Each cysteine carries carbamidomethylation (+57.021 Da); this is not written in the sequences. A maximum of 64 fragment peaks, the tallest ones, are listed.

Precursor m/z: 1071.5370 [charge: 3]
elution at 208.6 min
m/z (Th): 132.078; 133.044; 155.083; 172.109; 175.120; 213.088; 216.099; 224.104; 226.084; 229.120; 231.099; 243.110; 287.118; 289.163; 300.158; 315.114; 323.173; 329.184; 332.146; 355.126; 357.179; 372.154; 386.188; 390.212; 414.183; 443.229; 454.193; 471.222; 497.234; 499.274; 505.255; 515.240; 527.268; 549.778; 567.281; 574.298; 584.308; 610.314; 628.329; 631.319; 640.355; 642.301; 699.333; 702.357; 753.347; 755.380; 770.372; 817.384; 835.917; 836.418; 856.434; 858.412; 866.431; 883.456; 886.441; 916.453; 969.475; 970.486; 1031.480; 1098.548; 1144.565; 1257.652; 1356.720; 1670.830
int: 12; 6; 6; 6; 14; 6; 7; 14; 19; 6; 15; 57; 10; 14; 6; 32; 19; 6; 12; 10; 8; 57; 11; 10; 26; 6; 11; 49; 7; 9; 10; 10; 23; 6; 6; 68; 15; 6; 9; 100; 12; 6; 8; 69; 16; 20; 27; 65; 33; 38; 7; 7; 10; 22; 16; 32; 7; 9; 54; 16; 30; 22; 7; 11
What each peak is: {"175.120": "y(1) +R", "289.163": "y(2) +N", "390.212": "y(3) +T", "574.298": "y(5) +PS", "631.319": "y(6) +G", "702.357": "y(7) +A", "817.384": "y(8) +D", "916.453": "y(9) +V", "1031.480": "y(10) +D", "1144.565": "y(11) +L", "1257.652": "y(12) +L", "1356.720": "y(13) +V", "1670.830": "y(16) +PGC", "835.917": "y(16)++", "886.441": "y(17)++ +T", "243.110": "b(2) +NQ", "372.154": "b(3) +E", "471.222": "b(4) +V", "584.308": "b(5) +I", "699.333": "b(6) +D", "770.372": "b(7) +A", "883.456": "b(8) +I", "970.486": "b(9) +S", "1098.548": "b(11) +GA", "226.084": "b(2)-NH3", "355.126": "b(3)-NH3", "454.193": "b(4)-NH3", "567.281": "b(5)-NH3", "753.347": "b(7)-NH3", "866.431": "b(8)-NH3", "443.229": "a(4)", "155.083": "internal PG", "213.088": "internal TQ(+0.98)-H2O", "216.099": "internal TN", "229.120": "internal EV", "231.099": "internal TQ(+0.98)", "300.158": "internal IDA", "315.114": "internal PGC", "329.184": "internal AISG", "332.146": "internal TQ(+0.98)T", "357.179": "internal QEV", "414.183": "internal PGCV", "527.268": "internal PGCVL", "640.355": "internal PGCVLL", "133.044": "Imm-C(cam)", "836.418": "y(16)++ iso1"}
Best match: NQEVIDAISGAITQ(+0.98)TPGCVLLDVDAGPSTNR
How sure: fairly confident
Mods: deamidation on Q14; Chemical formula: C134H222N38O51S; Precursor error: +7.0 ppm; Protein: Formimidoyltransferase-cyclodeaminase (FTCD, O95954); Protein positions: 16-46; Protein's organism: Homo sapiens; Precursor neutral mass: 3211.589 Da

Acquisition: The biological source of the sample is Homo sapiens. Experimental condition: method: Q Exactive, LC-MS/MS. Proteolytic enzyme: trypsin. MS2 fragmentation method: HCD.